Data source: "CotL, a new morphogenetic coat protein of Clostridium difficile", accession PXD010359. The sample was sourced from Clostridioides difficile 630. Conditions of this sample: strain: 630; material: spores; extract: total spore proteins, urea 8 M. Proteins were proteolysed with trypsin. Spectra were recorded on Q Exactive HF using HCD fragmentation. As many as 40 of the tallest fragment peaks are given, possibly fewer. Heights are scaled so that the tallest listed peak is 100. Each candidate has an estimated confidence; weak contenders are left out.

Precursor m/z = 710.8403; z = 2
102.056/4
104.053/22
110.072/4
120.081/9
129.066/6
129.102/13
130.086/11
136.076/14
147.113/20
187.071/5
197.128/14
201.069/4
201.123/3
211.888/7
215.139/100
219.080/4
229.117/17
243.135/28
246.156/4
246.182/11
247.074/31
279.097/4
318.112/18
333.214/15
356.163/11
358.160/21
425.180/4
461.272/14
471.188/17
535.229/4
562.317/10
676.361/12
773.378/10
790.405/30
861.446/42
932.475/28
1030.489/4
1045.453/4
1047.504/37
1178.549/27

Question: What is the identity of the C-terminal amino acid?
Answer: That is lysine (K).

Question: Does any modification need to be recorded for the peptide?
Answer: No, there is none to report.

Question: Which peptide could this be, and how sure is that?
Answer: EIMDAANNTGASVK
Posterior probability: 99%

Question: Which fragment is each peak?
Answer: a2 (215.139), y9 (861.446), y11 (1047.504), internal MD (247.074), y8 (790.405), b2 (243.135), y10 (932.475), y12 (1178.549), immonium M (104.053), y1 (147.113), internal MDA (318.112), b4-H2O (471.188), y3 (333.214), y5 (461.272), y1-H2O (129.102), y7 (676.361), y1-NH3 (130.086), b3-H2O (356.163), y2 (246.182), y6 (562.317), y8-NH3 (773.378), internal GA (129.066), internal DA (187.071), y11-NH3 (1030.489), a1 (102.056), internal MD-CO (219.080)

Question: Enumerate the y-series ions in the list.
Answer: y1, y2, y3, y5, y6, y7, y8, y9, y10, y11 and y12.

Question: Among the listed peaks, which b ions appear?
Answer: b2.

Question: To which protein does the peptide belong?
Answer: Small ribosomal subunit protein uS7 (rpsG, Q18CF5), residues 123 to 136.

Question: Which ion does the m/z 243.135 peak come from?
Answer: That's b2 at m/z 243.135, in other words the first 2 residues (EI), charge 1+.